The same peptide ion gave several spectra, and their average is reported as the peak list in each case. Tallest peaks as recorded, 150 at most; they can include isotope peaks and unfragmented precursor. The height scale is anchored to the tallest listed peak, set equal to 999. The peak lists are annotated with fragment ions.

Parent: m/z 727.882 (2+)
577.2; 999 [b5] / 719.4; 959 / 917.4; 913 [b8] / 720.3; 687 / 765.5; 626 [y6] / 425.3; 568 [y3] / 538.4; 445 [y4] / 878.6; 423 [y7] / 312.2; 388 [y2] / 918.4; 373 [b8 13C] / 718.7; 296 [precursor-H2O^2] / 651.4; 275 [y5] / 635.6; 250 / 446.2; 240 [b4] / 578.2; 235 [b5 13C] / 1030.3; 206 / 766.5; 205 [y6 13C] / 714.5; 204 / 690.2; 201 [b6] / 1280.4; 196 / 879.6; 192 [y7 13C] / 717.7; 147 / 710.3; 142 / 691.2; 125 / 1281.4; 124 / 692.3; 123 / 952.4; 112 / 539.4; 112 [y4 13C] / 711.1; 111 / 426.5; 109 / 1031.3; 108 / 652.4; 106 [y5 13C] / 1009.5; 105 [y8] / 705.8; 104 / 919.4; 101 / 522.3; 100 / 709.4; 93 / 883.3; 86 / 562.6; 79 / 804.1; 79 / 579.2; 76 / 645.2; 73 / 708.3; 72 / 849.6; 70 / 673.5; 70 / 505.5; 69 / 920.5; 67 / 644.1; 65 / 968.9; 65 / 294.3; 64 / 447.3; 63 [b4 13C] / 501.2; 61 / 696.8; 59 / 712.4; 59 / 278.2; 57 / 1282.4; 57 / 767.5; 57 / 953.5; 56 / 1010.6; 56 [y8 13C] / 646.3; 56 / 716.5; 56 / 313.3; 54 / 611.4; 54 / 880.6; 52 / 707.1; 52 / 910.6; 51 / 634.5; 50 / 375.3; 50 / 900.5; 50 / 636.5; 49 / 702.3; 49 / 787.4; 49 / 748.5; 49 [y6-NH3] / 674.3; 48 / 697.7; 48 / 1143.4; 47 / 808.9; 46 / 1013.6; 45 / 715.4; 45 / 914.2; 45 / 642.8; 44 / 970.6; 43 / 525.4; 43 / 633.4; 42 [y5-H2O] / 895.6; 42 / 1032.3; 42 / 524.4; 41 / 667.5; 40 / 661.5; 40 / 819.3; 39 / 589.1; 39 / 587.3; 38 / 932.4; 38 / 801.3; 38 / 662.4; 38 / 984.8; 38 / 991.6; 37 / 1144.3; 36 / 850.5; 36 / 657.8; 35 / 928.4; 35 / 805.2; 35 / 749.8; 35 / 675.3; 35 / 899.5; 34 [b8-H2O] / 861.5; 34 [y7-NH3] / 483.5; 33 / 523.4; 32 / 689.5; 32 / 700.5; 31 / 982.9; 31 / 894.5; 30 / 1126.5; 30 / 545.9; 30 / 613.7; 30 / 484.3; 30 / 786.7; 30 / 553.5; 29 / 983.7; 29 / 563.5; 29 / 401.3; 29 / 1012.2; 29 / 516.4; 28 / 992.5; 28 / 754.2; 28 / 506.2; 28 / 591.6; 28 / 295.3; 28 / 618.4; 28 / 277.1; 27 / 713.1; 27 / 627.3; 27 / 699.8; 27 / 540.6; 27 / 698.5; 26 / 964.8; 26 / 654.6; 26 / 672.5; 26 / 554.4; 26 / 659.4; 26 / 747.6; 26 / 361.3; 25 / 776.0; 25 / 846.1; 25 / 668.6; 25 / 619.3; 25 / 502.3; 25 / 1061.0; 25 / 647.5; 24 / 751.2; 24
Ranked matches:
1) Q[Gln->pyro-Glu]GYNMLNLLIHR, 0.99
Monoisotopic mass: 1453.7500 Da
Intensity explained: 45%

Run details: The biological source of the sample is Rattus norvegicus. Fragmentation: CID. Low-resolution MS/MS; allow 0.5 m/z on fragment masses.